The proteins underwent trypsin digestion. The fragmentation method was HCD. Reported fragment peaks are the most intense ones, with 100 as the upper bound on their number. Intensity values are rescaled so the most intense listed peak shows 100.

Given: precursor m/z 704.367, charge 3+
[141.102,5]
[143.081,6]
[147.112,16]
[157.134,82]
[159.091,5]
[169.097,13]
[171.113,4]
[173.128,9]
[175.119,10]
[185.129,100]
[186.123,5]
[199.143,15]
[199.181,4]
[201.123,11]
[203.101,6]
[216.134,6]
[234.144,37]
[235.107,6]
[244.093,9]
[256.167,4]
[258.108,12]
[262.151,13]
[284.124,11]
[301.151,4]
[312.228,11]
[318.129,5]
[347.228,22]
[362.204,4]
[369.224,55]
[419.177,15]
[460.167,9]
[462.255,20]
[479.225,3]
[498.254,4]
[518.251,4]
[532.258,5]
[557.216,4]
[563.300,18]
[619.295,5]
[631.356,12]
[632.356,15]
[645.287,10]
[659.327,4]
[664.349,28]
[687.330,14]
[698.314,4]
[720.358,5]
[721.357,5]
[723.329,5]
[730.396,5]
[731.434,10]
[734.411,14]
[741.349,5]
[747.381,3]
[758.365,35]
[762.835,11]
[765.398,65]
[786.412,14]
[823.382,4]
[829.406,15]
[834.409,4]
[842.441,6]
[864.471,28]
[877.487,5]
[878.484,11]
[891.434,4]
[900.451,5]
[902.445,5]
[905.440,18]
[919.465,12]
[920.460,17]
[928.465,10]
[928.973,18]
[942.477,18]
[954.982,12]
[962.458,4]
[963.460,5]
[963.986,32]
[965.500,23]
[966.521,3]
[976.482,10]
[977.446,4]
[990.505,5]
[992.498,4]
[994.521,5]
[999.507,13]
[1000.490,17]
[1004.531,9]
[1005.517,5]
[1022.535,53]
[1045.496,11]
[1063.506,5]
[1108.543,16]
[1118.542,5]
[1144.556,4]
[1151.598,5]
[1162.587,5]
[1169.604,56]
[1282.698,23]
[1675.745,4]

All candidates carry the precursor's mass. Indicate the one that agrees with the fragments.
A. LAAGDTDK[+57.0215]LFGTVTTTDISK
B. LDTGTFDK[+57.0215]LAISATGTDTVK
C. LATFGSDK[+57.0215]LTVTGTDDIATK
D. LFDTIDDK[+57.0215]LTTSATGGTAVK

Option A. Looking at matched b and y ions, we get 20 for A, 5 for B, 4 for C and 2 for D.

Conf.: strong, 90%
Marked peaks: [(147.112, "y1"), (234.144, "y2"), (347.228, "y3"), (462.255, "y4"), (563.300, "y5"), (664.349, "y6"), (765.398, "y7"), (864.471, "y8"), (1022.535, "y10"), (1169.604, "y11"), (1282.698, "y12"), (734.411, "y13 2+"), (842.441, "y15 2+"), (928.465, "y17 2+"), (963.986, "y18 2+"), (999.507, "y19 2+"), (185.129, "b2"), (256.167, "b3"), (829.406, "b8"), (942.477, "b9"), (216.134, "y2-H2O"), (747.381, "y7-H2O"), (1004.531, "y10-H2O"), (1005.517, "y10-NH3"), (1151.598, "y11-H2O"), (891.434, "y16-NH3 2+"), (919.465, "y17-H2O 2+"), (954.982, "y18-H2O 2+"), (990.505, "y19-H2O 2+"), (157.134, "a2"), (143.081, "internal AA"), (173.128, "internal TV-CO"), (201.123, "internal TV"), (203.101, "internal TT"), (244.093, "internal AGD"), (301.151, "internal DK[+57.0215]"), (318.129, "internal TTD"), (419.177, "internal TTTD"), (928.973, "y17 2+ isotope")]